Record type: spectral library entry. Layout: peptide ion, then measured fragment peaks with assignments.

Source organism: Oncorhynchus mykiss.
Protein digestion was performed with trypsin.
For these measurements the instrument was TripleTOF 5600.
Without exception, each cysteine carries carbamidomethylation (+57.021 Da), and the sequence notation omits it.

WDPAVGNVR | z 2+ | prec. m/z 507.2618
202.079 7
203.089 4
207.118 4
209.089 3
214.103 12
215.077 3
226.126 3
231.099 4
235.115 4
256.098 6
257.096 4
268.174 6
285.087 29
302.114 7 b2
303.116 17
356.714 20 y7++
357.218 32
357.708 26
445.249 20 y4
446.253 27
447.246 6
503.296 7
544.326 25 y5
545.322 34
615.363 26 y6
616.360 42
638.367 6
712.410 54 y7
713.411 100
717.396 9
770.448 6
785.482 10
803.431 9
815.424 4
827.427 9 y8
828.434 12
829.458 9
830.437 3
832.367 3
832.420 6
857.493 6
884.453 3
917.475 4
1157.513 3
1165.549 1
1209.551 1
1270.643 1
1290.689 1
1315.654 2
Assignment confidence: secure